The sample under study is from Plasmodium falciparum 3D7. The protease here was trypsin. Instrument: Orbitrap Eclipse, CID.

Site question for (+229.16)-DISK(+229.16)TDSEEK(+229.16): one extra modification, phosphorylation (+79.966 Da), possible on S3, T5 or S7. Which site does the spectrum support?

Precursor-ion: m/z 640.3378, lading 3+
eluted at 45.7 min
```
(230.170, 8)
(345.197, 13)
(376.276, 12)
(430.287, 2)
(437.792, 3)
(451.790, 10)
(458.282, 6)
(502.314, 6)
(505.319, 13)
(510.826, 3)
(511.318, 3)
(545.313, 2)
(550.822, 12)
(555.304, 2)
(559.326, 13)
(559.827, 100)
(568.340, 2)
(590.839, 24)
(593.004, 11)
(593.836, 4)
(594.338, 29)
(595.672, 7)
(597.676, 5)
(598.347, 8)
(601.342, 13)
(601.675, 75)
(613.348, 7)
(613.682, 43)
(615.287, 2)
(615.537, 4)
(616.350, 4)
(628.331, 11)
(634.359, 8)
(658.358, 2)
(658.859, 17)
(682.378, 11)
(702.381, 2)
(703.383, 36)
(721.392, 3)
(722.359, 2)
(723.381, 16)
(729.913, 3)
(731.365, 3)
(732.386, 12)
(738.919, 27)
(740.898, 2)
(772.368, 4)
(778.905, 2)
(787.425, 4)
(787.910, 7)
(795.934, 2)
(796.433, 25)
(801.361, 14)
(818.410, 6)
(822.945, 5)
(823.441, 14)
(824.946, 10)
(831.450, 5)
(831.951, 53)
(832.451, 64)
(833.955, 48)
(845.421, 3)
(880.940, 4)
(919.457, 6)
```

Site assignment: S7 ((+229.16)-DISK(+229.16)TDS(+79.97)EEK(+229.16)). It is S7, and not T5, that fits b5++ at 502.314, b6++ at 559.827 and y4 at 801.361. Modification at S7 explains b4++ at 451.790, b6++ at 559.827 and y4 at 801.361; modification at S3 does not.

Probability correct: 99%
What each peak is:
mz,ion
230.170,intact tag
345.197,b1
376.276,y1
430.287,a2
451.790,b4++
458.282,b2
502.314,b5++
505.319,y2
545.313,b3
550.822,b6-H2O++
559.827,b6++
594.338,b7-H3PO4++
616.350,y3-H2O
634.359,y3
658.859,b8-H3PO4++
682.378,y8-H3PO4++
703.383,y4-H3PO4
722.359,y8-H2O++
723.381,b9-H3PO4++
731.365,y8++
738.919,y9-H3PO4++
772.368,b9++
778.905,y9-H2O++
787.910,y9++
801.361,y4
818.410,y5-H3PO4
919.457,y6-H3PO4